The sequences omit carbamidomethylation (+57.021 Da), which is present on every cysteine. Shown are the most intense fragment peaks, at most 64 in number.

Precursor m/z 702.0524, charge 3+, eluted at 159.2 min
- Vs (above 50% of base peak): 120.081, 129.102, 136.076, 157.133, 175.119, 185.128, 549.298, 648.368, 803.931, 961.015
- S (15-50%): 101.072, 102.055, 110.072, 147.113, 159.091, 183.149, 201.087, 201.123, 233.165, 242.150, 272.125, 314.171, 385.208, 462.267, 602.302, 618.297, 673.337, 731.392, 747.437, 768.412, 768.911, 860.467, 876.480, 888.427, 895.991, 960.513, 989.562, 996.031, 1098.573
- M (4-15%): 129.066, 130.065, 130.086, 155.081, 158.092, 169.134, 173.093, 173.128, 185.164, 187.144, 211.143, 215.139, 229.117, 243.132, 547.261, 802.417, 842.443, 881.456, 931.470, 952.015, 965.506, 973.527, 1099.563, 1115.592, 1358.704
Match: LAEALAFRQDLEVVSSTVR
Probability: 99%
PTMs: none | Chemical formula: C92H154N26O30 | Precursor mass error: +1.4 ppm | Matched intensity: 63% | Source protein: Integrator complex subunit 1 (INTS1, Q8N201) | Precursor neutral mass: 2103.135 Da
Fragment ions:
ion	m/z
imm F	120.08
a2	157.13
b2	185.13
y1	175.12
y5	549.30
y17^2 13C	961.02
y14^2	803.93
y6	648.37
y15^2	860.47
y16^2	895.99
y17^2	960.51
y7	747.44
y8	876.48
internal-AE	201.09
imm E	102.06
b3	314.17
y18^2	996.03
y13^2 13C	768.91
internal-AEA	272.13
b4	385.21
y9	989.56
y13^2	768.41
internal-TV	201.12
imm Q	101.07
y4	462.27
internal-TV-CO	173.13
b10	1115.59
internal-LE	243.13
y1-NH3	158.09
internal-DL	229.12
internal-AE-CO	173.09
internal-LE-CO	215.14
internal-FRQD	547.26

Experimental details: Organism: Homo sapiens. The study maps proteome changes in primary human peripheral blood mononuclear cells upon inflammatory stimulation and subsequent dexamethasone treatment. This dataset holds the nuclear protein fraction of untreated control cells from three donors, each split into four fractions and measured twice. Peptides were generated by digestion with trypsin. These are HCD spectra.